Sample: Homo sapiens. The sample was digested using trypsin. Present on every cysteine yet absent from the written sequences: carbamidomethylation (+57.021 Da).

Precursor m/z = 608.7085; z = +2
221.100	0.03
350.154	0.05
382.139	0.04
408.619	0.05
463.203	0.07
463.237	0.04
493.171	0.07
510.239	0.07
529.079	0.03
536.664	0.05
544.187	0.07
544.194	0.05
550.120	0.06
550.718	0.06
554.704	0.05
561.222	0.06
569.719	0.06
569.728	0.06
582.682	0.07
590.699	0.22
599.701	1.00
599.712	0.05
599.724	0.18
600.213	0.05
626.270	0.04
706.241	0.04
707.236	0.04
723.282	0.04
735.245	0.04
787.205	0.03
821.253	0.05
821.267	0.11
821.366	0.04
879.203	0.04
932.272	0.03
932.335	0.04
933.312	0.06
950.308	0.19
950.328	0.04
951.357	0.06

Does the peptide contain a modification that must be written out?
Yes, the peptide has phosphorylation on Y5.

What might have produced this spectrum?
EHEDY[Phospho]CGAR
Probability: 99%

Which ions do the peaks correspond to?
706.24 = y5 | 821.27 = y6 | 950.31 = y7 | 544.19 = y8^2 | 493.17 = b4-18 | 599.70 = precursor-18^2 | 382.14 = internal HED